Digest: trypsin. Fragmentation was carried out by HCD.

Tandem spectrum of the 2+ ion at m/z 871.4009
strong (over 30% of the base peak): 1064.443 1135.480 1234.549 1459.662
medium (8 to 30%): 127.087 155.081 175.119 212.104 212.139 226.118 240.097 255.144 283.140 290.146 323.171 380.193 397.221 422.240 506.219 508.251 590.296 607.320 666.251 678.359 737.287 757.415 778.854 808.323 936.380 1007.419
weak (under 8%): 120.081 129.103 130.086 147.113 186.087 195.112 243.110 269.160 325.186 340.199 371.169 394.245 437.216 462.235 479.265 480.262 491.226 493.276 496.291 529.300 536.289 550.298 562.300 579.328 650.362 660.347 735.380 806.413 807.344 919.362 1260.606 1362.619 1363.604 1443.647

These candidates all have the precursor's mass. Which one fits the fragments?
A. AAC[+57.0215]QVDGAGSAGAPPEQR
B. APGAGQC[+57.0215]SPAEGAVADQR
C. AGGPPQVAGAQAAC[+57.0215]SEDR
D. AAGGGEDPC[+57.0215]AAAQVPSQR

Candidate C. Looking at matched b and y ions, we get 1 for A, 2 for B, 22 for C and 1 for D.

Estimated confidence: confident, 99%
Fragment matches: 127.09: internal GP-CO; 155.08: internal GP; 175.12: y1; 186.09: b3; 195.11: internal PP; 212.10: internal GGP; 226.12: internal PQ; 255.14: a4; 283.14: b4; 290.15: y2; 323.17: internal PPQ; 325.19: internal PQV; 380.19: b5; 422.24: internal PPQV; 491.23: b6-NH3; 493.28: internal PPQVA; 506.22: y4; 508.25: b6; 550.30: internal PPQVAG; 579.33: a7; 590.30: b7-NH3; 607.32: b7; 650.36: a8; 660.35: b8-H2O; 666.25: y5; 678.36: b8; 735.38: b9; 737.29: y6; 778.85: y15++; 806.41: b10; 808.32: y7; 919.36: y8-NH3; 936.38: y8; 1007.42: y9; 1064.44: y10; 1135.48: y11; 1234.55: y12; 1362.62: y13; 1459.66: y14